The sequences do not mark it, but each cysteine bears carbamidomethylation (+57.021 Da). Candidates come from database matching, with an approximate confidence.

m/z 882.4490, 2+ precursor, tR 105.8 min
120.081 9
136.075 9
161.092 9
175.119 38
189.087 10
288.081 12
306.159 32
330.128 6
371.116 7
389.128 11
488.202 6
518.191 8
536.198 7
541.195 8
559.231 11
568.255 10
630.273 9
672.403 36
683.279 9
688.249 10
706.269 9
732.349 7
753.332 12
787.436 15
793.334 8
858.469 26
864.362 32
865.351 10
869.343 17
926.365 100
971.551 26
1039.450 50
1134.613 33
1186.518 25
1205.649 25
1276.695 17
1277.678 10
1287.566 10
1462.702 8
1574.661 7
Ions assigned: 175.12 [y1], 672.40 [y6], 787.44 [y7], 858.47 [y8], 971.55 [y9], 1134.61 [y10], 1205.65 [y11], 1276.70 [y12], 488.20 [b5], 559.23 [b6], 630.27 [b7], 793.33 [b8], 330.13 [AEE internal], 136.08 [Y immonium]
Matches:
- SAEEAAAYLADPILSSR: secure
PTMs: none; Formula: C76H122N20O28; Error: +5.5 ppm; Neutral mass: 1762.883 Da; Order taken from the database: S1-A5, P12-S16

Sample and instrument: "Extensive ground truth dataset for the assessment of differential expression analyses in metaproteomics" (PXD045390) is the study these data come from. Proteolysis was carried out with trypsin. MS2 spectra: HCD, acquired on Orbitrap Exploris 480.